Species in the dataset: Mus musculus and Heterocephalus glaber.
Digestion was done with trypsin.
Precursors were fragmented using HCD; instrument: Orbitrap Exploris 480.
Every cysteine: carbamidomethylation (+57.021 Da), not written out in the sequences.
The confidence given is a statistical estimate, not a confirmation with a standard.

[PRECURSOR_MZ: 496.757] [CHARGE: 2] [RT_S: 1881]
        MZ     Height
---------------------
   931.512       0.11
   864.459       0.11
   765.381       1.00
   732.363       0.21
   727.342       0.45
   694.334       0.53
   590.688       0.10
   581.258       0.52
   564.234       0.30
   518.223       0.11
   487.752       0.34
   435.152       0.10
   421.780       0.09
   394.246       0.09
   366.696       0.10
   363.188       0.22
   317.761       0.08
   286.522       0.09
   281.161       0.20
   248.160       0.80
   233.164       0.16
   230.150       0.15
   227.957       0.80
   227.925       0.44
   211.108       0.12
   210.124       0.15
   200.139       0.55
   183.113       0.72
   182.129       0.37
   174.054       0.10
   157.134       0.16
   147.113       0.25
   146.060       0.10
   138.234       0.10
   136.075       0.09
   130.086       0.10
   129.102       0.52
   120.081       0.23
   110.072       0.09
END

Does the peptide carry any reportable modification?
Yes. What should be reported: dioxidation on W5.

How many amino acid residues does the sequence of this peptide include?
8 residues.

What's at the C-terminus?
K, lysine.

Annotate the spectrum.
* 129.102 = y(1)-H2O
* 130.086 = y(1)-NH3
* 147.113 = y(1)
* 200.139 = a(2)
* 210.124 = b(2)-H2O
* 211.108 = b(2)-NH3
* 230.150 = y(2)-H2O
* 248.160 = y(2)
* 281.161 = b(3)-H2O
* 363.188 = y(3)
* 394.246 = b(4)-H2O
* 435.152 = int W[Dioxidation]DT
* 487.752 = prec-H2O^2
* 518.223 = int ALW[Dioxidation]D
* 564.234 = y(4)-NH3
* 581.258 = y(4)
* 694.334 = y(5)
* 727.342 = b(6)-H2O
* 765.381 = y(6)
* 864.459 = y(7)

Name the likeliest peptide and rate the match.
QVALW[Dioxidation]DTK
P(correct): 90%

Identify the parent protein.
Coronin-1A (Coro1a, O89053, Mus musculus), residues 246 to 253 (not unique: other genes encoding it, 1).

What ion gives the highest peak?
m/z 765.381 is y(6): the last 6 residues (ALWDTK), charge 1+.

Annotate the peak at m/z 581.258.
That peak, m/z 581.258, is y(4): the last 4 residues (WDTK), charge 1+.